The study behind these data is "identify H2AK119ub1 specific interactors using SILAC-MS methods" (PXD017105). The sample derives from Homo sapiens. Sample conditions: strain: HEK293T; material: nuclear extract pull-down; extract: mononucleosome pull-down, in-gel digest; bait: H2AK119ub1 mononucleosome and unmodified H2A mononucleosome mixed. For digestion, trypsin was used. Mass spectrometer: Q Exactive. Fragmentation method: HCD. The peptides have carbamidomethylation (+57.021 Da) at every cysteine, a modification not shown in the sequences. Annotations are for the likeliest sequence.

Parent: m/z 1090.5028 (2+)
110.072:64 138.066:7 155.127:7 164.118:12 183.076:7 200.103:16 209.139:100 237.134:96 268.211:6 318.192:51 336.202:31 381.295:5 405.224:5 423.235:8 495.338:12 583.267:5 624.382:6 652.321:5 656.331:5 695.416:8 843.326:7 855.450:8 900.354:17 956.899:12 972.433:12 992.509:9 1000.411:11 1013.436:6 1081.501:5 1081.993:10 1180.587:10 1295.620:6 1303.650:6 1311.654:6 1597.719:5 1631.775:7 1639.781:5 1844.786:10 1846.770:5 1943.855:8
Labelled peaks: 155.127 y1 +K(+8.01), 268.211 y2 +L, 381.295 y3 +L, 495.338 y4 +N, 624.382 y5 +E, 695.416 y6 +A, 855.450 y7 +C, 992.509 y8 +H, 1180.587 y10 +ST, 1295.620 y11 +D, 1597.719 y14 +SSQ, 1844.786 y16 +SC, 1943.855 y17 +V, 972.433 y17++, 237.134 b2 +HV, 336.202 b3 +V, 423.235 b4 +S, 583.267 b5 +C, 1000.411 b9, 843.326 b15++, 900.354 b16++ +N, 956.899 b17++ +L, 1013.436 b18++ +L, 318.192 b3-H2O, 405.224 b4-H2O, 209.139 a2, 1081.501 prec-H2O++, 1081.993 prec-NH3++, 110.072 imm(H)
Suggested sequence: HVVSCSSQDSTHCAENLLK(+8.01) [0.99]
PTMs: a heavy SILAC label on K19; Chemical formula: C81[13C]6H142N26[15N]2O33S2; Monoisotopic mass: 2178.9878 Da; Source protein: DNA repair protein XRCC1 (XRCC1, P18887); Observed mass: 2178.991 Da; Stretches of unproven order: H1-V2, S6-Q8, S10-T11